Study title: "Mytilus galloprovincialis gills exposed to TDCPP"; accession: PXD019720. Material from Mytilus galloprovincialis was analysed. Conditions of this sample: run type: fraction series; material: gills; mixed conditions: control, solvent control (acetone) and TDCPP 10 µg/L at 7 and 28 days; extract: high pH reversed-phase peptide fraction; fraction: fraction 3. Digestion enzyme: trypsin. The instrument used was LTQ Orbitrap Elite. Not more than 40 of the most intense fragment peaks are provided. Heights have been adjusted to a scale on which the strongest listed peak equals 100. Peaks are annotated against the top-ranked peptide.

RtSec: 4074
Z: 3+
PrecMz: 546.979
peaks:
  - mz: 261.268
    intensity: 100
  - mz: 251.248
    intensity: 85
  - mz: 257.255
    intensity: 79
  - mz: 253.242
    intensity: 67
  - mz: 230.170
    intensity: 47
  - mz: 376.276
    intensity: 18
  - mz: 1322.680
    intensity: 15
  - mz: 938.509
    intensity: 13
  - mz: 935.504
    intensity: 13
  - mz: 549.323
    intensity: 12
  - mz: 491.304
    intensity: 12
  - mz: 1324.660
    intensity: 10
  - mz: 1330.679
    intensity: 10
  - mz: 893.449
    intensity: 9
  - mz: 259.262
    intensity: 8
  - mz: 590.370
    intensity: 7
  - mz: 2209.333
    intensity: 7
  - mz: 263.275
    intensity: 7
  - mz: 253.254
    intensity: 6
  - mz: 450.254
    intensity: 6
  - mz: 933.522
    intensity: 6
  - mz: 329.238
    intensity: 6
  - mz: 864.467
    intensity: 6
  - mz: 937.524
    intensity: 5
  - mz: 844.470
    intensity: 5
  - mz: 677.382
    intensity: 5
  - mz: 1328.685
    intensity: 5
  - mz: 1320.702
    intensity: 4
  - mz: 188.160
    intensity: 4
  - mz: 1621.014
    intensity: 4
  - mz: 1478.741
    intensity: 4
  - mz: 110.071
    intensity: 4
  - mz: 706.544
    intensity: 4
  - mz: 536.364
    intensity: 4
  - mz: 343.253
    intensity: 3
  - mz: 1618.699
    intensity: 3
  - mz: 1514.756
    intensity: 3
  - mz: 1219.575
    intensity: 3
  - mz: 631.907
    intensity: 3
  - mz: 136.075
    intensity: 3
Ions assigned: 376.276 is y1 +K[TMT6plex] | 491.304 is y2 +D | 590.370 is y3 +V | 450.254 is b2 +[TMT6plex]-YG | 549.323 is b3 +V | 677.382 is b4 +Q | 893.449 is b6 +TD | 844.470 is y5-17 | 136.075 is imm Y | 230.170 is whole tag
Peptide call: [TMT6plex]-YGVQTDRVDK[TMT6plex] 0.90
Mods: a TMT 6/10/11-plex tag on the N-terminus and a TMT 6/10/11-plex tag on K10; Elemental formula: C66[13C]8H121N17[15N]2O22; Calculated monoisotopic mass: 1637.9143 Da